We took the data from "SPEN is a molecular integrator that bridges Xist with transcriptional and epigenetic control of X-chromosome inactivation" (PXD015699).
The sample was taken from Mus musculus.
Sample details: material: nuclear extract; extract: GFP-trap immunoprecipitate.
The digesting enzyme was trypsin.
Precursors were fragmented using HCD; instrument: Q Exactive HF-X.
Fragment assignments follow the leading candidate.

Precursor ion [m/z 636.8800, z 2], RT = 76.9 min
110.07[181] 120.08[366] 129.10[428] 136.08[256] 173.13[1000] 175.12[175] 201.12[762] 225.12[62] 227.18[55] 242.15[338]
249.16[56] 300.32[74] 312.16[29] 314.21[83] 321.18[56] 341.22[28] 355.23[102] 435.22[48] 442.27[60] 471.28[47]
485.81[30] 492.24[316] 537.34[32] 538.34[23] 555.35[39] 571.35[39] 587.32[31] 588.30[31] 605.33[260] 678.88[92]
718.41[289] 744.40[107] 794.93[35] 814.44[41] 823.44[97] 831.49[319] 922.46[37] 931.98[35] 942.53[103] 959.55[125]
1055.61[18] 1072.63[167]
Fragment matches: 321.18 y3; 435.22 y4; 492.24 y5; 605.33 y6; 718.41 y7; 831.49 y8; 959.55 y9; 1072.63 y10; 201.12 b2; 314.21 b3; 442.27 b4; 555.35 b5; 129.10 y1-H2O; 587.32 y6-H2O; 588.30 y6-NH3; 942.53 y9-NH3; 471.28 y9-H2O^2+; 1055.61 y10-NH3; 537.34 b5-H2O; 173.13 a2; 227.18 int. LL; 242.15 int. LQ; 341.22 int. VLQ; 355.23 int. LQL
First choice: TVLQLLLGNSSK, probability 99%
PTMs: none
Calculated monoisotopic mass: 1271.7449 Da
Error: +0.4 ppm
Bonds covered: 8 of 11
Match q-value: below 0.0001
From protein: Nuclear receptor-interacting protein 1 (Nrip1, Q8CBD1)
Order taken from the database: T1-V2, S10-K12